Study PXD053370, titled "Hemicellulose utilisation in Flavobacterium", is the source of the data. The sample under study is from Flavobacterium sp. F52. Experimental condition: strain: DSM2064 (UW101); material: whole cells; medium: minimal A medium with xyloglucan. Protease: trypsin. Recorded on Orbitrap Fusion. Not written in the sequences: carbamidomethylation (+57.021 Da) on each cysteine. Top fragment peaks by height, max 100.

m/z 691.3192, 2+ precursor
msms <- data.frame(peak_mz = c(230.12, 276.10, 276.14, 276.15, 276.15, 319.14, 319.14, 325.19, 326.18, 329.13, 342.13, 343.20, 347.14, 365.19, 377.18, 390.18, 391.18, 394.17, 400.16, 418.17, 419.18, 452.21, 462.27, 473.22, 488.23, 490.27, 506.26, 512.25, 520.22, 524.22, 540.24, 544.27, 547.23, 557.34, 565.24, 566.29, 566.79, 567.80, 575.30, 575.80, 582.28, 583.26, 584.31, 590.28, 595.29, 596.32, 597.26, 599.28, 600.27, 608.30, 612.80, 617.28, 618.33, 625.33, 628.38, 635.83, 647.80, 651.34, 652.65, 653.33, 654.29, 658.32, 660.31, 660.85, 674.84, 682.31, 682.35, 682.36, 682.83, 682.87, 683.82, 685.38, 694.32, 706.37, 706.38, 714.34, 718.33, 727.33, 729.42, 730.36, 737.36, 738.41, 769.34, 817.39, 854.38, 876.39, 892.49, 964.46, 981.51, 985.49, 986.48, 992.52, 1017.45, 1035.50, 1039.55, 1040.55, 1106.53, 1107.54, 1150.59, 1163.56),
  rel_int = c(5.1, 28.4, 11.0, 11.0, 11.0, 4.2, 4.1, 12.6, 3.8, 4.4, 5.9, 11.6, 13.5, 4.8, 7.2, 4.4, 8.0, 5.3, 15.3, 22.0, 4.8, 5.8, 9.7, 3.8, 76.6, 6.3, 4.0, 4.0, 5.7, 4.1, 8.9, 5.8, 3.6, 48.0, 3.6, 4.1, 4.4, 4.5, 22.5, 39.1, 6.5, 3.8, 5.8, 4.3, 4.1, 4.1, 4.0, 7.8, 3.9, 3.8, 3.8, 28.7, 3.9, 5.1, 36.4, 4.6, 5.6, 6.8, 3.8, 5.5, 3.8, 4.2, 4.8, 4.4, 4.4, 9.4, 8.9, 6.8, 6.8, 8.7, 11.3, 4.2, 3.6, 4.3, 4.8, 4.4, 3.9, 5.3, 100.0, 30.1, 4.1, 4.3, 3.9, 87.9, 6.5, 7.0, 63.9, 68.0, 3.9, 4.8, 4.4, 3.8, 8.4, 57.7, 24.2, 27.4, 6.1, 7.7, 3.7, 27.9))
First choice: SMGAAFSLEPDEK
ID confidence: secure, 99%
Chemical formula: C59H92N14O22S
Share of listed intensity explained: 43%
Backbone bonds with an ion: 11 of 12
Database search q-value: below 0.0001
Observed mass: 1380.624 Da
Order taken from the database: E12-K13
Explained peaks:
276.10,b3
276.15,y2
319.14,a4
329.13,b4-H2O
342.13,internal EPD
347.14,b4
377.18,internal AAFS
390.18,a5
391.18,y3
400.16,b5-H2O
418.17,b5
488.23,y4
547.23,b6-H2O
565.24,b6
582.28,y11 2+
617.28,y5
647.80,y12 2+
682.31,precursor-H2O 2+
730.36,y6
817.39,y7
876.39,b9-H2O
964.46,y8
1035.50,y9
1106.53,y10
1107.54,y10 isotope
1163.56,y11
Probably co-isolated: ITQFYTAPTAIR/2 at m/z 691.38, with b3 343.20, b4 490.27, y5 557.34, y6 628.38, b5 653.33, y7 729.42, y8 892.49, y9 1039.55